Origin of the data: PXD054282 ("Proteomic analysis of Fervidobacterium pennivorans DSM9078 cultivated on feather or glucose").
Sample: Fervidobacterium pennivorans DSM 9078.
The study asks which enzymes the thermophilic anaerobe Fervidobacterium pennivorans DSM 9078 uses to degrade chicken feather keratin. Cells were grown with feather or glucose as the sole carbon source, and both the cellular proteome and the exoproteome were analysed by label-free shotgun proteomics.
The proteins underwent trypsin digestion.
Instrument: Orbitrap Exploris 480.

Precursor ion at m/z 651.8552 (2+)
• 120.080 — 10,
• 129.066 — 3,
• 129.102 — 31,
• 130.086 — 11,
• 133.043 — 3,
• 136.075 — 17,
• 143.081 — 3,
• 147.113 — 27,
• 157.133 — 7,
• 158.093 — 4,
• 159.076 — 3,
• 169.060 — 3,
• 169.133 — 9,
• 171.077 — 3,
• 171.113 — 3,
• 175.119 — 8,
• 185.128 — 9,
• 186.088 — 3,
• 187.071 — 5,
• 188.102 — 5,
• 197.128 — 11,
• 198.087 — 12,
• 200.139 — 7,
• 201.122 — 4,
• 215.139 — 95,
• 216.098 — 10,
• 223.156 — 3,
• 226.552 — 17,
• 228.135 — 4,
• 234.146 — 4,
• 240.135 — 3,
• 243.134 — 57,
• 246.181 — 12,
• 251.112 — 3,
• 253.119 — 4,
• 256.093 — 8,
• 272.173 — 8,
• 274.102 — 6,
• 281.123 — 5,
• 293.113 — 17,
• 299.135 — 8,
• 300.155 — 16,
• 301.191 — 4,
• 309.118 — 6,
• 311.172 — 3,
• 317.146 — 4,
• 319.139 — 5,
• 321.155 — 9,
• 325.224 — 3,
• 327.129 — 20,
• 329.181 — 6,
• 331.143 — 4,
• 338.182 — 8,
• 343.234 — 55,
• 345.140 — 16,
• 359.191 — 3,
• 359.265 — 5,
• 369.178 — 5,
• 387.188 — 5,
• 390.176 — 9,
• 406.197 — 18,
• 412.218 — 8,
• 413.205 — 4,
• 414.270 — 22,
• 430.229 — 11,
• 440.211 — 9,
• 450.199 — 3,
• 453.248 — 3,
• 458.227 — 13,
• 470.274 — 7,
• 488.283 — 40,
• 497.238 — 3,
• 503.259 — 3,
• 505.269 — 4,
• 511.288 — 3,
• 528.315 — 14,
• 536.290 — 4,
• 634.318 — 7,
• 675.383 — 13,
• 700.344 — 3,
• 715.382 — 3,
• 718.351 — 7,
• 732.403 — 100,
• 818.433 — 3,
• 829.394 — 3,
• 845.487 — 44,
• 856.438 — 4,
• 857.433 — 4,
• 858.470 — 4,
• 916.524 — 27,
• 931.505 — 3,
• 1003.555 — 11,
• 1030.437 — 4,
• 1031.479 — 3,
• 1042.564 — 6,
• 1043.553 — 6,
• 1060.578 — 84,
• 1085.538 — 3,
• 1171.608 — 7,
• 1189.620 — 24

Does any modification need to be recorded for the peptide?
No modification to report.

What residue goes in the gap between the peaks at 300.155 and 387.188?
The step is 87.033; serine (S) has residue mass 87.032 and matches it.

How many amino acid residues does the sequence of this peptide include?
Number of residues: 13.

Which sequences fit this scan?
IEGSAIGFNAPVK
Assignment confidence: secure, 99%
Alternative assignments: nothing close

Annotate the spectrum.
y1 147.113, y2 246.181, y3 343.234, y4 414.270, y5 528.315, y6 675.383, y7 732.403, y8 845.487, y9 916.524, y10 1003.555, y11 1060.578, y12 1189.620, b2 243.134, b3 300.155, b4 387.188, b5 458.227, y1-H2O 129.102, y1-NH3 130.086, y3-H2O 325.224, y5-NH3 511.288, y7-NH3 715.382, y11-H2O 1042.564, y11-NH3 1043.553, y12-H2O 1171.608, b4-H2O 369.178, b5-H2O 440.211, a2 215.139, a4 359.191, a5 430.229, int(AI-CO) 157.133, int(NA-CO) 158.093, int(SA) 159.076, int(EG-H2O) 169.060, int(PV-CO) 169.133, int(IG) 171.113, int(AI) 185.128, int(NA) 186.088, int(EG) 187.071, int(PV) 197.128, int(GSA-H2O) 198.087, int(GSA) 216.098, int(EGS-H2O) 256.093, int(EGS) 274.102, int(GFN) 319.139, int(GSAI) 329.181, int(EGSA) 345.140, int(GFNA) 390.176, immonium F 120.080

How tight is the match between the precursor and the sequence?
Error in ppm: -1.6 (calculated m/z 651.8563).

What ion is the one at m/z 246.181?
m/z 246.181: y2, the last 2 residues (VK), charge 1+.